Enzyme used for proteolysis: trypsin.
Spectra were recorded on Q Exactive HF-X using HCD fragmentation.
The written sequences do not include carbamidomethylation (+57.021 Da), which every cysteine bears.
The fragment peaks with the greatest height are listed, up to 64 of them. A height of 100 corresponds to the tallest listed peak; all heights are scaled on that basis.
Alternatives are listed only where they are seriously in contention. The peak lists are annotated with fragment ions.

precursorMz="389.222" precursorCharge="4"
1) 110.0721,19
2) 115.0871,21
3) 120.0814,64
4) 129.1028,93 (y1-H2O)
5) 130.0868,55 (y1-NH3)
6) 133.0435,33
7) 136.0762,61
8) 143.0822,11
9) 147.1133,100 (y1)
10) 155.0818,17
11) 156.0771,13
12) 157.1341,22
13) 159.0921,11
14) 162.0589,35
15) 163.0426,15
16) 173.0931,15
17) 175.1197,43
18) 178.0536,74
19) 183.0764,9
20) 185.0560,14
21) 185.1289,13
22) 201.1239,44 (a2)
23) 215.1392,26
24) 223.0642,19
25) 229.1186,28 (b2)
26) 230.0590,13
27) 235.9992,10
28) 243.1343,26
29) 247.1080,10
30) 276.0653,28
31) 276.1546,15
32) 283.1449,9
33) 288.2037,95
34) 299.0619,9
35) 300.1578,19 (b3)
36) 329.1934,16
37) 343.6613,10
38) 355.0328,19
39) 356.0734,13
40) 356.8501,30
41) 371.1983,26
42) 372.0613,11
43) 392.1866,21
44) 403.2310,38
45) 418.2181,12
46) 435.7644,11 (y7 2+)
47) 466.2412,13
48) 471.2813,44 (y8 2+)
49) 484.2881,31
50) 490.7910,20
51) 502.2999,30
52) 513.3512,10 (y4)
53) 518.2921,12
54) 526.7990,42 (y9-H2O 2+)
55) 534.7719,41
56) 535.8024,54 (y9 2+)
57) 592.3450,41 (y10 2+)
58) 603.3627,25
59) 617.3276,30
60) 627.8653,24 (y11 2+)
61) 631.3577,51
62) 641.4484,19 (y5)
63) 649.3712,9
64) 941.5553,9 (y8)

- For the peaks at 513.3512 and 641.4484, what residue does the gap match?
  The match is lysine (K): gap 128.0972, residue mass 128.0950.

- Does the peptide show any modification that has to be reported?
  Nope.

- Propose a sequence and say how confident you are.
  VEAALEANDKRPIK [very strong, 99%]

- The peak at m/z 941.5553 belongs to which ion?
  At m/z 941.5553 the ion is y8, which denotes the last 8 residues (ANDKRPIK), charge 1+.

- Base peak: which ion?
  m/z 147.1133 is y1: the last residue (K), charge 1+.

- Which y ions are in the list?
  y1, y4, y5, y7, y8, y9, y10 and y11.